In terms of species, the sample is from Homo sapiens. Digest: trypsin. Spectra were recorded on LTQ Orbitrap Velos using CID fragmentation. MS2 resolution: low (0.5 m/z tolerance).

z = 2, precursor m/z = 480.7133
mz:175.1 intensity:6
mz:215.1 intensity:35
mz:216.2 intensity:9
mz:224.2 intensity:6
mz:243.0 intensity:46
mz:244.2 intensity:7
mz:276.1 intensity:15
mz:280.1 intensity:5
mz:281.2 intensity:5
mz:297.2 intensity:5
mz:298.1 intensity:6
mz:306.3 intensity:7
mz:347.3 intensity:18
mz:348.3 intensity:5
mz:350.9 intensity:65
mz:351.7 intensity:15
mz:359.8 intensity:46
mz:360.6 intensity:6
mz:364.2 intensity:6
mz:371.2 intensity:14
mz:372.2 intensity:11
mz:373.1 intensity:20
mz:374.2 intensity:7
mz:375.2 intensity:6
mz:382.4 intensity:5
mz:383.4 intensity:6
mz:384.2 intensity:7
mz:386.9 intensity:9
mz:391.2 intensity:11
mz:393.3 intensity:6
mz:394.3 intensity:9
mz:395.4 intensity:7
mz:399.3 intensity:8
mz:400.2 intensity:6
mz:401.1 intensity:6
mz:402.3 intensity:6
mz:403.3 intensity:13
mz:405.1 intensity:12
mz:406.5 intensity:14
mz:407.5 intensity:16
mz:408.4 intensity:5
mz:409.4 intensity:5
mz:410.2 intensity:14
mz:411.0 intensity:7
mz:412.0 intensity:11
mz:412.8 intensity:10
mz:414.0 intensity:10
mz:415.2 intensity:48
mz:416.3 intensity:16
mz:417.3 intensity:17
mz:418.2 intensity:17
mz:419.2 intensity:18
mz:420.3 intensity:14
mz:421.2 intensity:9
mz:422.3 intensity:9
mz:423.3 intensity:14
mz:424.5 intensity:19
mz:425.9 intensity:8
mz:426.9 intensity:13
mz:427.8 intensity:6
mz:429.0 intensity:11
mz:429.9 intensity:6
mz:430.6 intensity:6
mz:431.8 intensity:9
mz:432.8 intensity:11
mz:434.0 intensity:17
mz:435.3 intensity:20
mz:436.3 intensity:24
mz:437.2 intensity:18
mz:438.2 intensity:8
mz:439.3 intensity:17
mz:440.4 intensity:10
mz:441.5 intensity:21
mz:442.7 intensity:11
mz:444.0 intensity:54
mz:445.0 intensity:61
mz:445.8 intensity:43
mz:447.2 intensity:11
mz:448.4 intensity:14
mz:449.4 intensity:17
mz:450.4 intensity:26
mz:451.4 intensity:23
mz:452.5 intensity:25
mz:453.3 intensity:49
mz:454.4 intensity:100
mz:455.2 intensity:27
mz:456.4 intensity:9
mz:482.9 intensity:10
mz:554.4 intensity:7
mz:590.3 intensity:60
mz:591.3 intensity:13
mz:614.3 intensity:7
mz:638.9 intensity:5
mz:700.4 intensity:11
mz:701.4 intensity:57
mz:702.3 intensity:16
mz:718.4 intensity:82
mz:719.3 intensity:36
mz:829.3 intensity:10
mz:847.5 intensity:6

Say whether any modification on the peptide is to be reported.
Yes, namely phosphorylation on Y4.

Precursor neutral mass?
959.412 Da [(m/z − 1.00728) × 2].

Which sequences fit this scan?
1) IEQY[Phospho]ATR | very strong

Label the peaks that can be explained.
175.1 (y1), 276.1 (y2), 347.3 (y3), 590.3 (y4), 718.4 (y5), 359.8 (y5++), 847.5 (y6), 243.0 (b2), 371.2 (b3), 614.3 (b4), 215.1 (a2), 591.3 (y4 isotope), 719.3 (y5 isotope)

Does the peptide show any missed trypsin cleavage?
Zero missed sites.

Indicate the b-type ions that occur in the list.
b2, b3 and b4.

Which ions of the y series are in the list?
y1, y2, y3, y4, y5 and y6.

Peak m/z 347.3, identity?
It is y3 at m/z 347.3: the last 3 residues (ATR), charge 1+.